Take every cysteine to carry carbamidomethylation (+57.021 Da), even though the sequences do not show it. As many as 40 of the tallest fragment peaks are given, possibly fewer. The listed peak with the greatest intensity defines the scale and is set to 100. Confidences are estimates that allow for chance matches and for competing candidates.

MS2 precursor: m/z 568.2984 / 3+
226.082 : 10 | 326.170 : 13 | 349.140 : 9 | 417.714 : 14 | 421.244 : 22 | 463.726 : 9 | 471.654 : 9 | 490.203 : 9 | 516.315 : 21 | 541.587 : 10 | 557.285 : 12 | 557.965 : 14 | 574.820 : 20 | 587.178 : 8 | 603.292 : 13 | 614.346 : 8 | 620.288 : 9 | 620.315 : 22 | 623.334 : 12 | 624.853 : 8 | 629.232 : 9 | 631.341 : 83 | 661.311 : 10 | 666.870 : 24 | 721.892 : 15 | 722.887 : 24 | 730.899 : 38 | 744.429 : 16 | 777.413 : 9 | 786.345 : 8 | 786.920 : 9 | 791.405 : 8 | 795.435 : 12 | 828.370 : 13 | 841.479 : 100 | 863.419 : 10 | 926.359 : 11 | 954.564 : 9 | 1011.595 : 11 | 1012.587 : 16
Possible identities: {"NQQSPHGIPIDLLDR": "confident"}
Monoisotopic mass: 1701.8798 Da | Precursor mass error: -3.8 ppm | Explained intensity: 57% | Bonds covered: 9 of 14 | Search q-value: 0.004 | Measured neutral mass: 1701.873 Da | Specificity: one end was not made by the enzyme | Residues the ladder does not order: N1-Q2, S4-P5, L12-R15
Peak annotations: 226.082 is b2-17, 326.170 is PID internal, 421.244 is y7^2, 516.315 is y4, 574.820 is y10^2, 614.346 is y11-18^2, 631.341 is y5, 666.870 is y12^2, 721.892 is y13-18^2, 730.899 is y13^2, 744.429 is y6, 841.479 is y7, 954.564 is y8, 1011.595 is y9

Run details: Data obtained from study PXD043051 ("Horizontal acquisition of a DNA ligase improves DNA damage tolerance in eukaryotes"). Origin (species): Adineta vaga. Protease for the digest: trypsin. The measurements were made on timsTOF Pro.